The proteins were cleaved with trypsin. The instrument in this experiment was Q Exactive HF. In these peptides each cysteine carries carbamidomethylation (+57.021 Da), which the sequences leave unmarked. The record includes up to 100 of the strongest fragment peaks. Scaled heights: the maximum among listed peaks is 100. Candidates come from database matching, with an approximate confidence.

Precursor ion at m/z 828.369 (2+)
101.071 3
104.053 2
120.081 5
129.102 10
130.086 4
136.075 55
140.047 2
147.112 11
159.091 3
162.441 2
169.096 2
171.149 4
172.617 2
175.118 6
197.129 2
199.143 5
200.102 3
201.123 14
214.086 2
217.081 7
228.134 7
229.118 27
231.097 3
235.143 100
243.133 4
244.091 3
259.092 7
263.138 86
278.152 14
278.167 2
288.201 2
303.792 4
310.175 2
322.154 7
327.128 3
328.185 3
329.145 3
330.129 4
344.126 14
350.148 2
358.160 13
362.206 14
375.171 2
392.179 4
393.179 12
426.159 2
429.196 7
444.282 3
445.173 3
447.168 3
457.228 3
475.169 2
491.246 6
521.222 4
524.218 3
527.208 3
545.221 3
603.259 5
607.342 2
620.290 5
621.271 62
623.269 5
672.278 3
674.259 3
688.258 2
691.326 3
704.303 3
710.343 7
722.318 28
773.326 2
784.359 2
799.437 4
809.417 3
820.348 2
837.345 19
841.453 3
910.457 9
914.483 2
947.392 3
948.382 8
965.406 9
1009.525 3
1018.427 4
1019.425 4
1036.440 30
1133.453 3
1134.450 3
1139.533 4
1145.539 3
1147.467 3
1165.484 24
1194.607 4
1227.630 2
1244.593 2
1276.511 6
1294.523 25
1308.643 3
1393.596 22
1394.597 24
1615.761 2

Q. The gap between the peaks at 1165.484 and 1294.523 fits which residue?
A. Subtraction gives 129.039, which matches the residue mass of glutamate (E) (129.043).

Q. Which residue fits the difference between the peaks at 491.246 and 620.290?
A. They sit 129.044 apart, and that matches glutamate (E) (residue mass 129.043).

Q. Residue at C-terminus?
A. Lysine (K)

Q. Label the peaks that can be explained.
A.
y1 +K: 147.112
y2 +M: 278.152
y3 +D: 393.179
y4 +M: 524.218
y5 +P: 621.271
y6 +T: 722.318
y7 +D: 837.345
y8 +Q: 965.406
y9 +A: 1036.440
y10 +E: 1165.484
y11 +E: 1294.523
y12 +V: 1393.596
b2 +YV: 263.138
b3 +V: 362.206
b4 +E: 491.246
b5 +E: 620.290
b6 +A: 691.326
y1-H2O: 129.102
y1-NH3: 130.086
y3-H2O: 375.171
y5-H2O: 603.259
y6-H2O: 704.303
y8-H2O: 947.392
y8-NH3: 948.382
y10-H2O: 1147.467
y11-H2O: 1276.511
b9-NH3: 1018.427
a2: 235.143
internal VV-CO: 171.149
internal VV: 199.143
internal AQ: 200.102
internal VE-CO: 201.123
internal DT: 217.081
internal VE: 229.118
internal EE-CO: 231.097
internal QD: 244.091
internal EE: 259.092
internal VVE-H2O: 310.175
internal VVE: 328.185
internal EAQ: 329.145
internal EEA: 330.129
internal PMD: 344.126
internal VEE: 358.160
internal VEEA: 429.196
internal DTPM: 445.173
internal VVEE: 457.228
internal PMDM: 475.169
imm. Q: 101.071
imm. M: 104.053
imm. Y: 136.075
b9-NH3 M+1: 1019.425
y12 M+1: 1394.597

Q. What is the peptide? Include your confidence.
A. {"YVVEEAQDTPMDMK": "very high, 99%"}

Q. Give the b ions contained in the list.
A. b2, b3, b4, b5 and b6.

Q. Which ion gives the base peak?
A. You are looking at a2 at m/z 235.143, which corresponds to the first 2 residues (YV), charge 1+, minus CO.